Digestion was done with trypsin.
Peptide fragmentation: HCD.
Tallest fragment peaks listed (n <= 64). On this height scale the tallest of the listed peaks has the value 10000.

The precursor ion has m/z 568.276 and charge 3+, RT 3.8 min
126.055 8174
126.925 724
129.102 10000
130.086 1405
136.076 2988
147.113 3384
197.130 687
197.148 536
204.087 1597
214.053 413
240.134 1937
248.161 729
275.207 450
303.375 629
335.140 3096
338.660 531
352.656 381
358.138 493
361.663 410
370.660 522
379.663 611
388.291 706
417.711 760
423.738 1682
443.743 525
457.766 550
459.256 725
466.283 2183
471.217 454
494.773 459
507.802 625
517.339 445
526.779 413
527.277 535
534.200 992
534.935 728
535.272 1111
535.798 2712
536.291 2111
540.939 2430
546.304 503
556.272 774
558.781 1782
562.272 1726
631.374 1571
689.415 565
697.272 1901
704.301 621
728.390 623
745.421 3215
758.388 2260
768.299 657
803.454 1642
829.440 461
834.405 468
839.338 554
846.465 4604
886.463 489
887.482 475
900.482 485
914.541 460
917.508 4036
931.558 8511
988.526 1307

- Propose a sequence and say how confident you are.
  EKM(ox)M(ox)YAATNNELKK
Assignment confidence: very high, 99%
Other candidates: -

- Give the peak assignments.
  129.102 y(1)-H2O; 130.086 y(1)-NH3; 136.076 Imm-Y; 147.113 y(1); 240.134 b(2)-H2O; 275.207 y(2); 358.138 b(5)²⁺; 388.291 y(3); 423.738 y(7)²⁺; 459.256 y(8)²⁺; 471.217 internal-NNEL; 494.773 y(9)²⁺; 517.339 y(4); 534.200 b(4)-H2O; 562.272 parent-H2O³⁺; 631.374 y(5); 697.272 b(5)-H2O; 728.390 y(6)-NH3; 745.421 y(6); 768.299 b(6)-H2O; 829.440 y(7)-NH3; 839.338 b(7)-H2O; 846.465 y(7); 900.482 y(8)-NH3; 917.508 y(8)

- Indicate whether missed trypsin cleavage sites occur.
  2 found, after K2 and K13.

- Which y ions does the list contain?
  y1, y2, y3, y4, y5, y6, y7, y8 and y9.